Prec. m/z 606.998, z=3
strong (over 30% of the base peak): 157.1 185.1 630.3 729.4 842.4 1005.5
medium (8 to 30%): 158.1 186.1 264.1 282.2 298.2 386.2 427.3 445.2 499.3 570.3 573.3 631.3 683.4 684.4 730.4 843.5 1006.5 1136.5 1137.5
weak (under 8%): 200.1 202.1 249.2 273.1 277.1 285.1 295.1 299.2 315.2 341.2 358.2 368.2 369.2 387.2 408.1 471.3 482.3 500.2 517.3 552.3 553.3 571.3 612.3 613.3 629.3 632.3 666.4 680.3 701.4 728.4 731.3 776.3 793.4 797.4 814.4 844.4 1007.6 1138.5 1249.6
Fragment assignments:
* 157.1 = a2
* 185.1 = y1 or b2
* 264.1 = y2-18
* 282.2 = y2
* 298.2 = b3
* 341.2 = a4
* 369.2 = b4
* 427.3 = y3-18
* 445.2 = y3
* 552.3 = b6-18
* 570.3 = b6
* 571.3 = b6 13C
* 573.3 = y4
* 612.3 = y5-18
* 613.3 = y5-17
* 630.3 = y5
* 631.3 = y5 13C
* 666.4 = b7-17
* 683.4 = b7
* 684.4 = b7 13C
* 729.4 = y6
* 730.4 = y6 13C
* 814.4 = b8
* 842.4 = y7
* 843.5 = y7 13C
* 1005.5 = y8
* 1006.5 = y8 13C
* 1136.5 = y9
* 1137.5 = y9 13C
* 1249.6 = y10
Sequences that fit:
#1 AIIASNIMYIVGQYPR(+10.01) | 0.99
Mods: a heavy SILAC label on R16; Explained intensity: 78%; Bond coverage: 11 of 15; Taxon: Homo sapiens; Neutral mass: 1817.972 Da

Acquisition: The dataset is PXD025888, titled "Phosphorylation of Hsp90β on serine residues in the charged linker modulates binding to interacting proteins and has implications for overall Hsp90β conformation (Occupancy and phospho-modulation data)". The origin of the sample is Homo sapiens. Note that the instrument was Orbitrap Fusion. Fragment masses are of low resolution, good to about 0.5 m/z.